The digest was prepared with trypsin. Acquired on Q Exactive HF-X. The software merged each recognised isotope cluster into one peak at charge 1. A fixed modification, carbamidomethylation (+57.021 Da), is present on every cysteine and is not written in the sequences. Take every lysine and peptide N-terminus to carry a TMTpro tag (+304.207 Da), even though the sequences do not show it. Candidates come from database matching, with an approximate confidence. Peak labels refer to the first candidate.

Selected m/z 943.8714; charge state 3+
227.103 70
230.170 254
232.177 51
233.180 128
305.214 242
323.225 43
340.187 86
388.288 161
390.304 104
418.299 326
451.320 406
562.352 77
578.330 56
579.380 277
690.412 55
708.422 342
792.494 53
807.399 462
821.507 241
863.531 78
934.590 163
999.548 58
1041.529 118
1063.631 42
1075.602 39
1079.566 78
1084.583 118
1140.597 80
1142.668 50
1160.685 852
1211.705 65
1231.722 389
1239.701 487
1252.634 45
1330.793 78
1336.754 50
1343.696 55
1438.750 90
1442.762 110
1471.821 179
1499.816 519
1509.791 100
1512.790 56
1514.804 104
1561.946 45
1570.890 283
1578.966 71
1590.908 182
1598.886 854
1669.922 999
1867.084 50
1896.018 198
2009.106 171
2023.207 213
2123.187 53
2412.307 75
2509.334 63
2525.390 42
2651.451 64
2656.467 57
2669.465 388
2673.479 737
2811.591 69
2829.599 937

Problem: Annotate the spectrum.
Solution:
m/z 451.320: y1
m/z 579.380: y2
m/z 708.422: y3
m/z 821.507: y4
m/z 934.590: y5
m/z 1063.631: y6
m/z 1160.685: y7
m/z 1231.722: y8
m/z 1330.793: y9
m/z 1590.908: y11
m/z 2023.207: y12
m/z 2412.307: y16
m/z 418.299: b1
m/z 578.330: b2
m/z 807.399: b5
m/z 1239.701: b6
m/z 1336.754: b7
m/z 1499.816: b8
m/z 1598.886: b9
m/z 1669.922: b10
m/z 1896.018: b12
m/z 2009.106: b13
m/z 562.352: y2-NH3
m/z 690.412: y3-H2O
m/z 1142.668: y7-H2O
m/z 390.304: a1
m/z 1211.705: a6
m/z 1471.821: a8
m/z 1570.890: a9
m/z 2829.599: prec
m/z 227.103: internal-PE
m/z 340.187: internal-PEL
m/z 792.494: internal-KPYV
m/z 305.214: intact tag

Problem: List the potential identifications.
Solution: ICGGDKPYVAPELLEQK
Estimated probability: 0.99

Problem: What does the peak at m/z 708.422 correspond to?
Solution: Ion: y3. m/z: 708.422. Corresponds to the last 3 residues (EQK), charge 1+.

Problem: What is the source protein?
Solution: LOW QUALITY PROTEIN: atlastin-3-like (LOC103057625, A0A9F2WL03), residues 351 to 367.

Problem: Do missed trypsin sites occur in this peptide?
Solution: No.

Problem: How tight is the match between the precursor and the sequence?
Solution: Error -0.1 ppm vs. calculated m/z 943.8715.